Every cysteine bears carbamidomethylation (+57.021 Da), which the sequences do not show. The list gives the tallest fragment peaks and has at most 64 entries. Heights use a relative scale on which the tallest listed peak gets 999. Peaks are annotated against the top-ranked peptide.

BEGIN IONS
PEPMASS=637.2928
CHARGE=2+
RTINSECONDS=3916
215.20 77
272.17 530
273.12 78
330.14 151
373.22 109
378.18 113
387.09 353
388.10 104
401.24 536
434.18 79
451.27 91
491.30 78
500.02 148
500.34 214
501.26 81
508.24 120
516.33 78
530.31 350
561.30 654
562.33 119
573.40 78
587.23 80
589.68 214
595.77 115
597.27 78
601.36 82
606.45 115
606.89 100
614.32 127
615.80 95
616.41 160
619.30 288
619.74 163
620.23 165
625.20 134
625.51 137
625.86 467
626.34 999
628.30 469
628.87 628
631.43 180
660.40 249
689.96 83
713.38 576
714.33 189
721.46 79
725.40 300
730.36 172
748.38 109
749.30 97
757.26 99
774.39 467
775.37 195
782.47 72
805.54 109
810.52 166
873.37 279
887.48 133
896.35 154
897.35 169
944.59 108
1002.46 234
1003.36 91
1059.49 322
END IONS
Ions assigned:
b2+	215.20
y3+	373.22
b3+	378.18
y8++	530.31
prec-H2O++	628.30
b6-H2O+	782.47
y7+	896.35
y8+	1059.49
Peptide call: TLYFCDTPTR
Conf.: probable
Next best: none found
Modifications: only the fixed ones; Chemical formula: C56H84N14O18S; Monoisotopic mass: 1272.5809 Da; Explained intensity: 12%; Backbone bonds with an ion: 3 of 9; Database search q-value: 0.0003; From protein: triose-phosphate isomerase (AB1Y20_023000, A0AB34JE70); Taxon: Prymnesium parvum; Neutral mass: 1272.571 Da; Order taken from the database: T1-L2, F4-T7, P8-R10

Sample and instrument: The specimen is from Prymnesium parvum. Protein cleavage by trypsin. Note that the data were acquired on Orbitrap Fusion with CID fragmentation. Fragment masses are of low resolution, good to about 0.5 m/z.